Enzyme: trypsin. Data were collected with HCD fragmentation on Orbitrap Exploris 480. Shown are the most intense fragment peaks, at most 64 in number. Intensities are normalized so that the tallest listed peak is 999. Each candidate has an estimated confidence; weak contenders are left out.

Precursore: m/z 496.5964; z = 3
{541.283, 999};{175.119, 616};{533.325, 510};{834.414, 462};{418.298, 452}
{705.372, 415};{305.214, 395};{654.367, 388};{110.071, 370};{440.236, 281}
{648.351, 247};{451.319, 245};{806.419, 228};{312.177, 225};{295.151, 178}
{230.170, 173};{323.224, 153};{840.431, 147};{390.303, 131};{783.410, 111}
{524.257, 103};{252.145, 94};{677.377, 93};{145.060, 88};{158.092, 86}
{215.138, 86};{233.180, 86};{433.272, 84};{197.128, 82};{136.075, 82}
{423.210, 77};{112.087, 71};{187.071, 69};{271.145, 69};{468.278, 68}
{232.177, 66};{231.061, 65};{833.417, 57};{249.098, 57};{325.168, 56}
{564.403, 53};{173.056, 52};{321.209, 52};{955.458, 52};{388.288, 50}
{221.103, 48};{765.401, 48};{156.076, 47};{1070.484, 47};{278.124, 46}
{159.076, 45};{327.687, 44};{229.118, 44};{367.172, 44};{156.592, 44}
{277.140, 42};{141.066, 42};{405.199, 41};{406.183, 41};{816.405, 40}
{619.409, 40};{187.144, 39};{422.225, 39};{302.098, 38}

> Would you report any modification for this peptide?
Yes (a TMTpro tag on the N-terminus, deamidation on N2 and deamidation on N3).

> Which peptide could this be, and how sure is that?
#1 [TMTpro]-LN[Deamidated]N[Deamidated]GEITQHR, probability 0.99

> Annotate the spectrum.
110.071 = imm. H | 112.087 = imm. R-NH3 | 145.060 = int N[Deamidated]G-CO | 156.592 = y2^2 | 158.092 = y1-NH3 | 159.076 = int GE-CO | 173.056 = int N[Deamidated]G | 175.119 = y1 | 187.071 = int GE | 187.144 = int IT-CO | 197.128 = int IT-H2O | 215.138 = int IT | 231.061 = int N[Deamidated]N[Deamidated] | 271.145 = y4^2 | 295.151 = y2-NH3 | 302.098 = int N[Deamidated]GE | 305.214 = tag ion | 312.177 = y2 | 327.687 = y5^2 | 367.172 = int TQH | 390.303 = a1 | 418.298 = b1 | 422.225 = y3-H2O | 423.210 = y3-NH3 | 440.236 = y3 | 524.257 = y4-NH3 | 533.325 = b2 | 541.283 = y4 | 648.351 = b3 | 654.367 = y5 | 677.377 = a4 | 705.372 = b4 | 765.401 = y6-H2O | 783.410 = y6 | 806.419 = a5 | 816.405 = b5-H2O | 834.414 = b5 | 840.431 = y7 | 955.458 = y8 | 1070.484 = y9